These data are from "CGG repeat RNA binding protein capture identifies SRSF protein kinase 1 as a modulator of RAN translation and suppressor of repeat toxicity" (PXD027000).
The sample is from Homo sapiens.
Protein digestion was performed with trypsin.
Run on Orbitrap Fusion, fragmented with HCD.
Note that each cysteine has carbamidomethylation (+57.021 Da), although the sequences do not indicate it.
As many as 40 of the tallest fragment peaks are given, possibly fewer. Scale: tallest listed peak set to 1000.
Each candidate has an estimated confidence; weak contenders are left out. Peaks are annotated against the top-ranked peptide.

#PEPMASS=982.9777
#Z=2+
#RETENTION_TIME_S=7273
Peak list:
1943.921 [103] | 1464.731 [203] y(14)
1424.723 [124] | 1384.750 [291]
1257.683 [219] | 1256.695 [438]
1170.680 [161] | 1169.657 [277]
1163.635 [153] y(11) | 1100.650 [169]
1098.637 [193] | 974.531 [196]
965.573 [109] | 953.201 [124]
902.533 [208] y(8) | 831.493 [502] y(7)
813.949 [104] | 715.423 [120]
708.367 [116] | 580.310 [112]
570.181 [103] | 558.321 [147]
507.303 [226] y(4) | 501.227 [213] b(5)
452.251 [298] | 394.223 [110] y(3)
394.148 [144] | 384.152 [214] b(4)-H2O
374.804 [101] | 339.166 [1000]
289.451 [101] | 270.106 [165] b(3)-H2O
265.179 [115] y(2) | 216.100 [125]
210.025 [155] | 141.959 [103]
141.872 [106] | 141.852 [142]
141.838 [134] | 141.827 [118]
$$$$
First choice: DATNVGDEGGFAPNILENK(+4.03) (prob. 90%)
PTMs: a SILAC label on K19
Calculated mass: 1963.9425 Da
Protein: Alpha-enolase (ENO1, P06733)
Observed mass: 1963.941 Da